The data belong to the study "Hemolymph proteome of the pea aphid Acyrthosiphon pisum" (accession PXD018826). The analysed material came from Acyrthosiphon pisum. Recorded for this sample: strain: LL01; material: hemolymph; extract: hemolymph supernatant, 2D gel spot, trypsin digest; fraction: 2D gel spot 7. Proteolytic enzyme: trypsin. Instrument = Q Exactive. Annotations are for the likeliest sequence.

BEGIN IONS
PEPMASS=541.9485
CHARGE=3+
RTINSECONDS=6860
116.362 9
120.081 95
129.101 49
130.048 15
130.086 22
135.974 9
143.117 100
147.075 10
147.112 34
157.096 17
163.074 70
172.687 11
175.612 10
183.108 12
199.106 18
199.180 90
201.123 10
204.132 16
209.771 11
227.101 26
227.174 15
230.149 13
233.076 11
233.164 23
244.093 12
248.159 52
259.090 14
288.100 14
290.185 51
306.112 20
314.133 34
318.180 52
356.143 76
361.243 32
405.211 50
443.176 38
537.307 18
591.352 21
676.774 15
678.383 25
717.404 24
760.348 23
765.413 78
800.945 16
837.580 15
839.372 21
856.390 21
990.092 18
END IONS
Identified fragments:
147.112: y1+
248.159: y2+
361.243: y3+
591.352: y5+
678.383: y6+
765.413: y7+
318.180: b2+
405.211: b3+
760.348: b6+
129.101: y1-H2O+
130.086: y1-NH3+
230.149: y2-H2O+
143.117: a1+
290.185: a2+
199.106: internal PE-CO
227.101: internal PE
259.090: internal EE
288.100: internal SSM-H2O
306.112: internal SSM
314.133: internal SPE
356.143: internal PEE
443.176: internal SPEE
120.081: imm F
ID: [+57.0215]-IFSPEEVSSMVLTK [medium, 75%]
Precursor neutral mass: 1622.824 Da